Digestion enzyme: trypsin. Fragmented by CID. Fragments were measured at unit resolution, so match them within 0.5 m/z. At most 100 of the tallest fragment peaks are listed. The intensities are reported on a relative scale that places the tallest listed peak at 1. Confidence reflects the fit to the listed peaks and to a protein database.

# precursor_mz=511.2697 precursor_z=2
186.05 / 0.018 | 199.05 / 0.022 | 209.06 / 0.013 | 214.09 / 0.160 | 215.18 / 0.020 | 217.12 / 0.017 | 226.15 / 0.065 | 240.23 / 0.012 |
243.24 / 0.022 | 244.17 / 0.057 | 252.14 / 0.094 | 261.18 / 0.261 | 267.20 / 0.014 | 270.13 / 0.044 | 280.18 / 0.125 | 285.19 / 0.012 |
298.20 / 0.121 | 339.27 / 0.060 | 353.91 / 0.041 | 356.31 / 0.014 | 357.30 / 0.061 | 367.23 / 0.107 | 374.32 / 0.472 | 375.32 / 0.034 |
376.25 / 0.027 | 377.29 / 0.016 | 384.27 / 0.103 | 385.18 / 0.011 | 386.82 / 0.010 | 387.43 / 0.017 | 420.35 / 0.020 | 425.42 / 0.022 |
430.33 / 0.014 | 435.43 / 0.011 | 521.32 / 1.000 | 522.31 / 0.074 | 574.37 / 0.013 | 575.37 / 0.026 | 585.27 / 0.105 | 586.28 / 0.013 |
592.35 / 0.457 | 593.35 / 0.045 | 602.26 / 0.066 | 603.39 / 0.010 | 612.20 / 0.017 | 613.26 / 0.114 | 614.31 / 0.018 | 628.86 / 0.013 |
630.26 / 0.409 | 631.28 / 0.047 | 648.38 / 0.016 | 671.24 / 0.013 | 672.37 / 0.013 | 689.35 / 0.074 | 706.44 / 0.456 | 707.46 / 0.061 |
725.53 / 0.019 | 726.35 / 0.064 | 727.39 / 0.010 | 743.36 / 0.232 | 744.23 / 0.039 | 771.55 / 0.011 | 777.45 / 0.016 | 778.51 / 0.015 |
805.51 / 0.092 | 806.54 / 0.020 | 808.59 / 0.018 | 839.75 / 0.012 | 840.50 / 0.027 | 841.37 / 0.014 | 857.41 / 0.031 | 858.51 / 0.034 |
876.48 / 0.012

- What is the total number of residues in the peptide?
  Its length is 9 residues.

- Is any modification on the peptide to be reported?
  No reportable modification.

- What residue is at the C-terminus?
  That is lysine (K).

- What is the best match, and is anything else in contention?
  1) ESVNAFLNK (99%)

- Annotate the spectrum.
  199.05 → b2-H2O+
243.24 → y2-H2O+
244.17 → y2-NH3+
261.18 → y2+
298.20 → b3-H2O+
353.91 → y6++
357.30 → y3-NH3+
374.32 → y3+
375.32 → y3+ isotope
521.32 → y4+
522.31 → y4+ isotope
575.37 → y5-NH3+
592.35 → y5+
593.35 → y5+ isotope
630.26 → b6-H2O+
689.35 → y6-NH3+
706.44 → y6+
707.46 → y6+ isotope
743.36 → b7-H2O+
744.23 → b7-H2O+ isotope
805.51 → y7+
806.54 → y7+ isotope
857.41 → b8-H2O+
858.51 → b8-NH3+

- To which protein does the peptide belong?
  Acetylornithine aminotransferase (B9G79_17650, A0A1Z3NCR8, Bdellovibrio bacteriovorus), residues 404 to 412.

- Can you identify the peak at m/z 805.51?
  The ion y7+ gives the peak at m/z 805.51; it corresponds to the last 7 residues (VNAFLNK), charge 1+.

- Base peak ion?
  m/z 521.32 is due to y4+, that is, the last 4 residues (FLNK), charge 1+.

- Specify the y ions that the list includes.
  y2, y3, y4, y5, y6 and y7.